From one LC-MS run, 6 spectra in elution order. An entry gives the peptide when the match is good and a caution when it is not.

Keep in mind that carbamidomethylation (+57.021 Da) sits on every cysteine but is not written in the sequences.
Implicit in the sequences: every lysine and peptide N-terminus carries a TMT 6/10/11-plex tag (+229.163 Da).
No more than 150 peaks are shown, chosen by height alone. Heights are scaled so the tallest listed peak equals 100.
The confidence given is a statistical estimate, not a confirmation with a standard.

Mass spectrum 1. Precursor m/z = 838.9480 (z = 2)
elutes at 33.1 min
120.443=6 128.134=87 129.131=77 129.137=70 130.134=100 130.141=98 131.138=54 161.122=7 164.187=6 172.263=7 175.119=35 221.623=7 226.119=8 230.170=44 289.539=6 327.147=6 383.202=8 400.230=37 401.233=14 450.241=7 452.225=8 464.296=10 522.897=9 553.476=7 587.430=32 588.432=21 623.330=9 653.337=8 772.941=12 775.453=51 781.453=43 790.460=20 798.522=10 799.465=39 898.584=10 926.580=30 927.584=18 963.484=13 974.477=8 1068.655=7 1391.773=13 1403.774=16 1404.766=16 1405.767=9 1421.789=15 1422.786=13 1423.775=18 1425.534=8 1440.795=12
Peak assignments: 175.119 y1 +R, 400.230 y3 +PQ, 587.430 b1 +K, 798.522 b4 +GPG, 926.580 b5 +Q, 383.202 y3-NH3, 653.337 y6-H3PO4, 898.584 a5, 230.170 cleaved tag, 128.134 reporter ion, 129.131 reporter ion, 129.137 reporter ion, 130.134 reporter ion, 130.141 reporter ion, 131.138 reporter ion, 401.233 y3 iso1, 588.432 b1 iso1, 927.584 b5 iso1
Candidate: KGPGQPSS[Phospho]PQR 0.90; KGPGQPS[Phospho]SPQR 0.10
The doubt is over which residue is modified.
Modified residues: phosphorylation on S8
Chemical formula: C63[13C]8H120N19[15N]2O23P

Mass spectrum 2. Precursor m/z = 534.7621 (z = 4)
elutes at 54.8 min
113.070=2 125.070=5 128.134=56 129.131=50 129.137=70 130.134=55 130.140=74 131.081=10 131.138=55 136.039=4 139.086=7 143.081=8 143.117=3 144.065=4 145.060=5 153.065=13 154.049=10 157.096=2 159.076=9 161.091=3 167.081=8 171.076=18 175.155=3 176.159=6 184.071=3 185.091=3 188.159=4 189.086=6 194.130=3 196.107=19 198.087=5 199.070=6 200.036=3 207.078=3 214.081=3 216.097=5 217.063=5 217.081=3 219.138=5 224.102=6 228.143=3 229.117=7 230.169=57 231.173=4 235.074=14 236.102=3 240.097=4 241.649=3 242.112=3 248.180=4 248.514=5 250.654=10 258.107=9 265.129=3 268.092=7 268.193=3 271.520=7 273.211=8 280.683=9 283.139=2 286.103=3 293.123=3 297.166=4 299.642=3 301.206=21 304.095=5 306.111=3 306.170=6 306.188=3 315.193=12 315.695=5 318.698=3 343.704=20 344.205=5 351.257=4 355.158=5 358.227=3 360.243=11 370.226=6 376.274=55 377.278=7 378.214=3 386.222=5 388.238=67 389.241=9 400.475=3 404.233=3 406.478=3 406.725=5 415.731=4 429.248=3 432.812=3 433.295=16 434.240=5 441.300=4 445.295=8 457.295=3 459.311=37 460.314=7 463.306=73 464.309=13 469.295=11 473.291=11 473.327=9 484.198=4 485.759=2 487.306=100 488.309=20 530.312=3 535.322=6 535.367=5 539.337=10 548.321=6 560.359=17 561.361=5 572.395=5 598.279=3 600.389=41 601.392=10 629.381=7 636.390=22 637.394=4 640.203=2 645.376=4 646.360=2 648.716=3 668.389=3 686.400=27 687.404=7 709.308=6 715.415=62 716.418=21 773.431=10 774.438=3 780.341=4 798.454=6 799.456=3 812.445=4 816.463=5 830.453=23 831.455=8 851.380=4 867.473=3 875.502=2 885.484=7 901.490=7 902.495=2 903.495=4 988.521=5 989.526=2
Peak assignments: 376.274 y1 +K, 463.306 y2 +S, 560.359 y3 +P, 280.683 y3^2, 301.206 b1 +A, 388.238 b2 +S, 487.306 b3 +V, 600.389 b4 +L, 715.415 b5 +D, 816.463 b6 +T, 903.495 b7 +S, 445.295 y2-H2O, 629.381 y4-H3PO4, 315.193 y4-H3PO4^2, 686.400 y5-H3PO4, 343.704 y5-H3PO4^2, 773.431 y6-H3PO4, 830.453 y7-H3PO4, 415.731 y7-H3PO4^2, 901.490 y8-H3PO4, 988.521 y9-H3PO4, 370.226 b2-H2O, 469.295 b3-H2O, 798.454 b6-H2O, 885.484 b7-H2O, 273.211 a1, 360.243 a2, 459.311 a3, 572.395 a4, 875.502 a7, 131.081 int(SA-CO), 145.060 int(GS), 157.096 int(PS-CO), 159.076 int(SA), 161.091 int(TS-CO), 167.081 int(PS-H2O), 171.076 int(TS-H2O), 185.091 int(PS), 189.086 int(TS), 198.087 int(SAG-H2O), 199.070 int(DT-H2O), 207.078 int(SM[Oxidation]-CO), 216.097 int(SAG), 217.063 int(SM[Oxidation]-H2O), 217.081 int(DT), 229.117 int(LD), 235.074 int(SM[Oxidation]), 306.111 int(M[Oxidation]SA), 230.169 cleaved tag, 128.134 reporter ion, 129.131 reporter ion, 129.137 reporter ion, 130.134 reporter ion, 130.140 reporter ion, 131.138 reporter ion, 231.173 cleaved tag iso1, 315.695 y4-H3PO4^2 iso1, 344.205 y5-H3PO4^2 iso1, 377.278 y1 iso1, 389.241 b2 iso1, 460.314 a3 iso1, 464.309 y2 iso1, 488.309 b3 iso1, 561.361 y3 iso1, 601.392 b4 iso1, 687.404 y5-H3PO4 iso1, 716.418 b5 iso1, 774.438 y6-H3PO4 iso1, 799.456 b6-H2O iso1, 831.455 y7-H3PO4 iso1, 902.495 y8-H3PO4 iso1, 989.526 y9-H3PO4 iso1
Candidate: ASVLDTSM[Oxidation]SAGSGS[Phospho]PSK 0.99
Modified residues: oxidation on M8 and phosphorylation on S14
Chemical formula: C79[13C]8H149N20[15N]2O35PS

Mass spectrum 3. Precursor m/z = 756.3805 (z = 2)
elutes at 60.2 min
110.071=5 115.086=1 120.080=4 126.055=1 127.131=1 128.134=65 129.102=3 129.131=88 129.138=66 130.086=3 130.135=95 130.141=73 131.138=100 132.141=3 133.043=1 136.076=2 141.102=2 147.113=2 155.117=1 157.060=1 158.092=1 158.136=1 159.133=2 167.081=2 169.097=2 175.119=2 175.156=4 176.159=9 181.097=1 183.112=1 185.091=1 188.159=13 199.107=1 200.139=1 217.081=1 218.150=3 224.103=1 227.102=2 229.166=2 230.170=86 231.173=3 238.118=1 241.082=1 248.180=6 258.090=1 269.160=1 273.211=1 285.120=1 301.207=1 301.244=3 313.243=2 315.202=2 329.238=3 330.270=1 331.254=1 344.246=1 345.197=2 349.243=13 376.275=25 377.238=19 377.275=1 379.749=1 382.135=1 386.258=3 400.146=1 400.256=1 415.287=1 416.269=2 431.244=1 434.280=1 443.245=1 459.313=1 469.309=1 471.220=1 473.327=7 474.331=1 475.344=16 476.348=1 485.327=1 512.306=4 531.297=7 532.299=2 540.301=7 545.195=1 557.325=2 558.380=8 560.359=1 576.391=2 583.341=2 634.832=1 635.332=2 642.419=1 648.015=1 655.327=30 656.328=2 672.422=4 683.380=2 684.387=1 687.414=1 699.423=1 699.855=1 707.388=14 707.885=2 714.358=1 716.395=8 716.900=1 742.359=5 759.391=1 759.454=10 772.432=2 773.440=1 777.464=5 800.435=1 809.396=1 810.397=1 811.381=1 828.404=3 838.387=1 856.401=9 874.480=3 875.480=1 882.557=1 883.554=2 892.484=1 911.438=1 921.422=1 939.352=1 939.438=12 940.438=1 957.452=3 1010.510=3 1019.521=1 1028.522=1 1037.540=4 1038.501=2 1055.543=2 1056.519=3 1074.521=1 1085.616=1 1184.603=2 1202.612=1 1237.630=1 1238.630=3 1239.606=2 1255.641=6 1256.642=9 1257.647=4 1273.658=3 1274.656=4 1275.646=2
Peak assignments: 376.275 y1 +K, 475.344 y2 +V, 377.238 b1 +F, 540.301 b2 +Y, 655.327 b3 +D, 742.359 b4 +S, 856.401 b5 +N, 558.380 y3-H3PO4, 672.422 y4-H3PO4, 759.454 y5-H3PO4, 874.480 y6-H3PO4, 1037.540 y7-H3PO4, 838.387 b5-H2O, 939.438 b6-H3PO4, 1038.501 b7-H3PO4, 349.243 a1, 512.306 a2, 828.404 a5, 707.388 p-H3PO4^2, 120.080 Imm-F, 136.076 Imm-Y, 230.170 cleaved tag, 127.131 reporter ion, 128.134 reporter ion, 129.131 reporter ion, 129.138 reporter ion, 130.135 reporter ion, 130.141 reporter ion, 131.138 reporter ion, 132.141 reporter ion iso1, 231.173 cleaved tag iso1, 377.275 y1 iso1, 476.348 y2 iso1, 656.328 b3 iso1, 707.885 p-H3PO4^2 iso1, 875.480 y6-H3PO4 iso1, 940.438 b6-H3PO4 iso1
Candidate: FYDSNT[Phospho]VK 0.99
Modified residues: phosphorylation on T6
Chemical formula: C60[13C]8H105N12[15N]2O22P

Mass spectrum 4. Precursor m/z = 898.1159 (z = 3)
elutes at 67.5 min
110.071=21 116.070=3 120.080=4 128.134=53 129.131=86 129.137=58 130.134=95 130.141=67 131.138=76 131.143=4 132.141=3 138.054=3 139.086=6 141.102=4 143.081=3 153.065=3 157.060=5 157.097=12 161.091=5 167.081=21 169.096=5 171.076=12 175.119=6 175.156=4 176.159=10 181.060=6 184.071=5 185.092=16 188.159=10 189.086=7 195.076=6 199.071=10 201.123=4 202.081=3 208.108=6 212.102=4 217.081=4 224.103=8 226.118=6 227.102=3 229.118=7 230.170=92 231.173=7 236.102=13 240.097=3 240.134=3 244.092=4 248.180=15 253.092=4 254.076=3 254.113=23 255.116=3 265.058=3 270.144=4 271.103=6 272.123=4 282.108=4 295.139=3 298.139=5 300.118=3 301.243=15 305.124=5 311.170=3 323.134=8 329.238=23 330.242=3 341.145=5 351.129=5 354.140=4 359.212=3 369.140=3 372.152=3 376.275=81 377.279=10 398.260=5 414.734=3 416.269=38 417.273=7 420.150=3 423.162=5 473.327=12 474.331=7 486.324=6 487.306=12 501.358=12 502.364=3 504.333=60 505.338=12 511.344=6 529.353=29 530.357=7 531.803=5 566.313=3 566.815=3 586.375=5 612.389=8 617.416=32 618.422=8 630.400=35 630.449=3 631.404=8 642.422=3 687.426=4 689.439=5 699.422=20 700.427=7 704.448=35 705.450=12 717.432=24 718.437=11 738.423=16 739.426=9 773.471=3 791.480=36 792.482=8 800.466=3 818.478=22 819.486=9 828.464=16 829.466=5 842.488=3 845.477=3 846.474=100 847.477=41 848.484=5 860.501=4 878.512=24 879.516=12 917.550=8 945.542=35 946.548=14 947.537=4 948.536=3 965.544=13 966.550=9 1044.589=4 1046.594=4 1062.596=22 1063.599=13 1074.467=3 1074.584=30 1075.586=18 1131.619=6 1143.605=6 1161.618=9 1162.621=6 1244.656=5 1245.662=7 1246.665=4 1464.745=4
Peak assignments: 376.275 y1 +K, 504.333 y2 +Q, 617.416 y3 +L, 704.448 y4 +S, 791.480 y5 +S, 878.512 y6 +S, 965.544 y7 +S, 1062.596 y8 +P, 531.803 y8^2, 329.238 b1 +V, 416.269 b2 +S, 529.353 b3 +I, 630.400 b4 +T, 717.432 b5 +S, 846.474 b6 +E, 945.542 b7 +V, 1074.584 b8 +E, 1161.618 b9 +S, 486.324 y2-H2O, 487.306 y2-NH3, 687.426 y4-NH3, 773.471 y5-H2O, 860.501 y6-H2O, 947.537 y7-H2O, 1044.589 y8-H2O, 1131.619 y9-H3PO4, 566.313 y9-H3PO4^2, 1245.662 y10-H3PO4, 398.260 b2-H2O, 511.344 b3-H2O, 612.389 b4-H2O, 699.422 b5-H2O, 828.464 b6-H2O, 1143.605 b9-H2O, 1244.656 b10-H2O, 301.243 a1, 501.358 a3, 689.439 a5, 818.478 a6, 917.550 a7, 1046.594 a8, 157.097 int(PS-CO), 161.091 int(TS-CO), 167.081 int(PS-H2O), 171.076 int(TS-H2O), 184.071 int(SN-H2O), 185.092 int(PS), 189.086 int(TS), 199.071 int(SE-H2O), 201.123 int(SI), 202.081 int(SN), 217.081 int(SE), 229.118 int(EV), 254.113 int(PSS-H2O), 265.058 int(S[Phospho]P), 272.123 int(PSS), 230.170 cleaved tag, 128.134 reporter ion, 129.131 reporter ion, 129.137 reporter ion, 130.134 reporter ion, 130.141 reporter ion, 131.138 reporter ion, 131.143 reporter ion, 132.141 reporter ion iso1, 231.173 cleaved tag iso1, 255.116 int(PSS-H2O) iso1, 330.242 b1 iso1, 377.279 y1 iso1, 417.273 b2 iso1, 502.364 a3 iso1, 505.338 y2 iso1, 530.357 b3 iso1, 566.815 y9-H3PO4^2 iso1, 618.422 y3 iso1, 631.404 b4 iso1, 700.427 b5-H2O iso1, 705.450 y4 iso1, 718.437 b5 iso1, 792.482 y5 iso1, 819.486 a6 iso1, 829.466 b6-H2O iso1, 847.477 b6 iso1, 848.484 b6 iso2, 879.516 y6 iso1, 946.548 b7 iso1, 948.536 y7-H2O iso1, 966.550 y7 iso1, 1063.599 y8 iso1, 1075.586 b8 iso1, 1162.621 b9 iso1, 1246.665 y10-H3PO4 iso1
Candidate: VSITSEVESTSNS[Phospho]PSSSSLQK 0.98
Modified residues: phosphorylation on S13
Chemical formula: C103[13C]8H189N26[15N]2O46P

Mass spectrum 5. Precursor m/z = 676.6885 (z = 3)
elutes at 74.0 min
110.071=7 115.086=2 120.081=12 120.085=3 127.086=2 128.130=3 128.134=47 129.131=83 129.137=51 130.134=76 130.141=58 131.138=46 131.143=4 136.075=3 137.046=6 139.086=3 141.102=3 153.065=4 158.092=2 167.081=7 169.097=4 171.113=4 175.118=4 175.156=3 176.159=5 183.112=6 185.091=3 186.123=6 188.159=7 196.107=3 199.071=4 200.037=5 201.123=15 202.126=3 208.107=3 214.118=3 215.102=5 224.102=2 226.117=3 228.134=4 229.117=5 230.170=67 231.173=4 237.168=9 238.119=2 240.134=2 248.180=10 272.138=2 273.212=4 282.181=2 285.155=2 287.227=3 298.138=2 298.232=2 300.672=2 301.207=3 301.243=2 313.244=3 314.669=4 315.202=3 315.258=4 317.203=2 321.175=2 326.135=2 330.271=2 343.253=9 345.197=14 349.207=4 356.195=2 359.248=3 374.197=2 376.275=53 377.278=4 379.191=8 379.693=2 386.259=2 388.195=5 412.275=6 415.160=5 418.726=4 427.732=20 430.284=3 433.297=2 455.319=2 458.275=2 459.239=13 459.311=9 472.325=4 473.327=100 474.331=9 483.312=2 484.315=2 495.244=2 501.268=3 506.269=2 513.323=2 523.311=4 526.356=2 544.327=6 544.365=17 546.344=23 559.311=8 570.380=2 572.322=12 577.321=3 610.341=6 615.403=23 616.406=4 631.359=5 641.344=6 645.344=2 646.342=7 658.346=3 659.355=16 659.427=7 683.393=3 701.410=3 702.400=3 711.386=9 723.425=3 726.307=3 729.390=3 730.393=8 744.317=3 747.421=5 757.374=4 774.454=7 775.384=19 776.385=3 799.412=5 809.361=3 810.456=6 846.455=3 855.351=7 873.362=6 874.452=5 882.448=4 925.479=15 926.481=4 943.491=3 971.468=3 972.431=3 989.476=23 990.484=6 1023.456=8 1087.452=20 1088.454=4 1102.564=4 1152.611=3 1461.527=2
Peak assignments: 376.275 y1 +K, 473.327 y2 +P, 237.168 y2^2, 544.365 y3 +A, 615.403 y4 +A, 343.253 b1 +I, 430.284 b2 +S, 577.321 b3 +M[Oxidation], 744.317 b4 +S[Phospho], 873.362 b5 +E, 972.431 b6 +V, 1087.452 b7 +D, 359.248 y1-NH3, 455.319 y2-H2O, 526.356 y3-H2O, 412.275 b2-H2O, 513.323 b3-CH4SO, 559.311 b3-H2O, 646.342 b4-H3PO4, 726.307 b4-H2O, 775.384 b5-H3PO4, 809.361 b5-CH4SO, 855.351 b5-H2O, 874.452 b6-H3PO4, 989.476 b7-H3PO4, 1023.456 b7-CH4SO, 1102.564 b8-H3PO4, 315.258 a1, 240.134 int(AAP), 285.155 int(NVA), 230.170 cleaved tag, 128.130 reporter ion, 128.134 reporter ion, 129.131 reporter ion, 129.137 reporter ion, 130.134 reporter ion, 130.141 reporter ion, 131.138 reporter ion, 131.143 reporter ion, 231.173 cleaved tag iso1, 377.278 y1 iso1, 474.331 y2 iso1, 616.406 y4 iso1, 776.385 b5-H3PO4 iso1, 990.484 b7-H3PO4 iso1, 1088.454 b7 iso1
Candidate: ISM[Oxidation]S[Phospho]EVDLNVAAPK 0.55; IS[Phospho]M[Oxidation]SEVDLNVAAPK 0.45
The doubt is over which residue is modified.

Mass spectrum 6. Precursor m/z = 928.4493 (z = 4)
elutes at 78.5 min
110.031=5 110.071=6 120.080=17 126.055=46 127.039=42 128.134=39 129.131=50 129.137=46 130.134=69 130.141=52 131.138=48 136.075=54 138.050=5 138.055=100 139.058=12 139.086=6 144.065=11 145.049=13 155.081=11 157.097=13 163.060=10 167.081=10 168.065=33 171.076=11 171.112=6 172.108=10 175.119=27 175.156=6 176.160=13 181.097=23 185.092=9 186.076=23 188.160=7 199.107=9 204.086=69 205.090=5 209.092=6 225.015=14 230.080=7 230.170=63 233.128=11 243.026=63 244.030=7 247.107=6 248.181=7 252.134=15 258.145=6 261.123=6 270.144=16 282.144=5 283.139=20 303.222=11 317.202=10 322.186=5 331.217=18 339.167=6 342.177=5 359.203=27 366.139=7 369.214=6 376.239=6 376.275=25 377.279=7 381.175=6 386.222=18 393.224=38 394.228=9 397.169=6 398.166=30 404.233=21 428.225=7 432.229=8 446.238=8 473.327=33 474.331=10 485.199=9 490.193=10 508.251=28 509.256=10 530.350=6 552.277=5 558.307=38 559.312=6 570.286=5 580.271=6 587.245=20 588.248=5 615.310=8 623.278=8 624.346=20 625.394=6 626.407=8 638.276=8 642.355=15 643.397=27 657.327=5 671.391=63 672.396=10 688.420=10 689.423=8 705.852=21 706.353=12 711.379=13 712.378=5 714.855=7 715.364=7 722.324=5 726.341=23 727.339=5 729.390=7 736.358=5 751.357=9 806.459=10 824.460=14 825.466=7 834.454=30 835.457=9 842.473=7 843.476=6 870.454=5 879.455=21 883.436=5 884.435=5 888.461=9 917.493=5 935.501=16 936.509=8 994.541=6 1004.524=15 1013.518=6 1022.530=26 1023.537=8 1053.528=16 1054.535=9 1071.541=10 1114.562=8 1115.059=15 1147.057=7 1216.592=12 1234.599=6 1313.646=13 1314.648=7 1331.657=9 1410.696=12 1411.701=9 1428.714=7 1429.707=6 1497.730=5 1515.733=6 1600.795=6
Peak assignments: 175.119 y1 +R, 359.203 y3 +PS, 446.238 y4 +S, 642.355 y6 +PV, 729.390 y7 +S, 842.473 y8 +I, 1071.541 y11 +GGD, 1234.599 y12 +Y, 1331.657 y13 +P, 1428.714 y14 +P, 714.855 y14^2, 317.202 b1 +S, 404.233 b2 +S, 558.307 b4 +PG, 671.391 b5 +L, 834.454 b6 +Y, 935.501 b7 +T, 1022.530 b8 +S, 342.177 y3-NH3, 428.225 y4-H2O, 624.346 y6-H2O, 711.379 y7-H2O, 824.460 y8-H2O, 1053.528 y11-H2O, 1216.592 y12-H2O, 1313.646 y13-H2O, 657.327 y13-H2O^2, 1410.696 y14-H2O, 705.852 y14-H2O^2, 1497.730 y15-H3PO4, 386.222 b2-H2O, 917.493 b7-H2O, 1004.524 b8-H2O, 376.239 a2, 643.397 a5, 806.459 a6, 994.541 a8, 252.134 int(PTA-H2O), 270.144 int(PTA), 283.139 int(PGQ), 369.214 int(PTAV), 398.166 int(PGQD), 485.199 int(PGQDS), 490.193 int(PYGGD), 587.245 int(PPYGGD), 136.075 Imm-Y, 230.170 cleaved tag, 128.134 reporter ion, 129.131 reporter ion, 129.137 reporter ion, 130.134 reporter ion, 130.141 reporter ion, 131.138 reporter ion, 559.312 b4 iso1, 588.248 int(PPYGGD) iso1, 672.396 b5 iso1, 706.353 y14-H2O^2 iso1, 712.378 y7-H2O iso1, 715.364 y14^2 iso1, 825.466 y8-H2O iso1, 835.457 b6 iso1, 843.476 y8 iso1, 936.509 b7 iso1, 1023.537 b8 iso1, 1054.535 y11-H2O iso1, 1314.648 y13-H2O iso1, 1411.701 y14-H2O iso1, 1429.707 y14 iso1
Candidate: SSPGLYTSPGQDSLQPTAVS[Phospho]PPYGGDISPVSPSR 0.35; SSPGLYTSPGQDSLQPTAVSPPYGGDIS[Phospho]PVSPSR 0.30; SSPGLYTSPGQDS[Phospho]LQPTAVSPPYGGDISPVSPSR 0.15; SSPGLYTSPGQDSLQPT[Phospho]AVSPPYGGDISPVSPSR 0.05; none of these 0.15
The doubt is over which residue is modified.

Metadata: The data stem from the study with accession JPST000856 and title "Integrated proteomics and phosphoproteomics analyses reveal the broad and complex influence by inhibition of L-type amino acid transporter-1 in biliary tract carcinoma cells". The specimen is from Homo sapiens. The digestion used trypsin. The measurements were made on Q Exactive.